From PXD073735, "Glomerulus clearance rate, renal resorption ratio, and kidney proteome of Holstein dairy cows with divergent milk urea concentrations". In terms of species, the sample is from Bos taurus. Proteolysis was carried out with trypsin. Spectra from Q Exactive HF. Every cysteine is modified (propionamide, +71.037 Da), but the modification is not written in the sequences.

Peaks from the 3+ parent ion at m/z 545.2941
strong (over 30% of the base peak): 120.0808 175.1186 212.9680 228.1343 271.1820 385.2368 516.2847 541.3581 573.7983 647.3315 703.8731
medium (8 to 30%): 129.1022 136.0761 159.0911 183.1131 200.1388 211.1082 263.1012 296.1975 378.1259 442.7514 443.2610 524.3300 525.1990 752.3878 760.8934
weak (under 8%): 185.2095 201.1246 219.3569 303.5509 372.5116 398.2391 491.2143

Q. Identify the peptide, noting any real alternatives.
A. LNIFDFDIDPLRR (0.99)

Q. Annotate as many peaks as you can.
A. 228.1343 (b2), 271.1820 (y4 2+), 647.3315 (y10 2+), 541.3581 (y4), 703.8731 (y11 2+), 385.2368 (y6 2+), 516.2847 (y8 2+), 573.7983 (y9 2+), 120.0808 (imm(F)), 175.1186 (y1), 760.8934 (y12 2+), 200.1388 (a2), 211.1082 (b2-NH3), 263.1012 (int. FD), 752.3878 (y12-NH3 2+), 442.7514 (y7 2+), 524.3300 (y4-NH3), 525.1990 (int. FDFD), 378.1259 (int. DFD), 491.2143 (int. DFDI)

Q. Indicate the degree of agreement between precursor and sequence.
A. Referenced to the computed m/z of 545.2947, the error is -1.2 ppm.

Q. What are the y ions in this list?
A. y1, y4, y6, y7, y8, y9, y10, y11 and y12.

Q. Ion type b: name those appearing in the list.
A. b2.

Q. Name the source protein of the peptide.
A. Sodium-coupled monocarboxylate transporter 2 (SLC5A12, A7MBD8), residues 223 to 235.